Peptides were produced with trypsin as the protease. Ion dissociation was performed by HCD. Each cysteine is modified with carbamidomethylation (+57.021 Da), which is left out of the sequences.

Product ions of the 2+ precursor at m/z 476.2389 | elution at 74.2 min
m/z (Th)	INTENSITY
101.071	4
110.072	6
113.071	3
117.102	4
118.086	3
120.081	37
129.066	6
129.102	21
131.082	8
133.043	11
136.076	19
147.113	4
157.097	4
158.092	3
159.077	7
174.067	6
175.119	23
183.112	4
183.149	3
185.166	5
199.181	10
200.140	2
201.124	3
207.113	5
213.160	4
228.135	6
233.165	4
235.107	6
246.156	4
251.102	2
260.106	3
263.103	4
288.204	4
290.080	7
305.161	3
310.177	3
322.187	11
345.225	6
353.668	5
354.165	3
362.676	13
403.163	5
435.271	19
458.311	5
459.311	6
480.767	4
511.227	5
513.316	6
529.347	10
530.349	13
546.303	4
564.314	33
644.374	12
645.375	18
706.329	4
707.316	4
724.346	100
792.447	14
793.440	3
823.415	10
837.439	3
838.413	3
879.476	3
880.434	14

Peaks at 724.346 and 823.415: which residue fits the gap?
The separation is 99.069, consistent with valine (V) at residue mass 99.068.

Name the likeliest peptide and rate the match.
  AGVCELFR - almost certain, 99%

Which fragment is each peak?
175.119: y1
322.187: y2
435.271: y3
564.314: y4
724.346: y5
362.676: y5^2+
823.415: y6
880.434: y7
129.066: b2
228.135: b3
158.092: y1-NH3
305.161: y2-NH3
546.303: y4-H2O
706.329: y5-H2O
707.316: y5-NH3
353.668: y5-H2O^2+
354.165: y5-NH3^2+
101.071: a2
200.140: a3
129.102: internal GV-CO
157.097: internal GV
260.106: internal VC
290.080: internal CE
403.163: internal CEL
120.081: F immonium
133.043: C(cam) immonium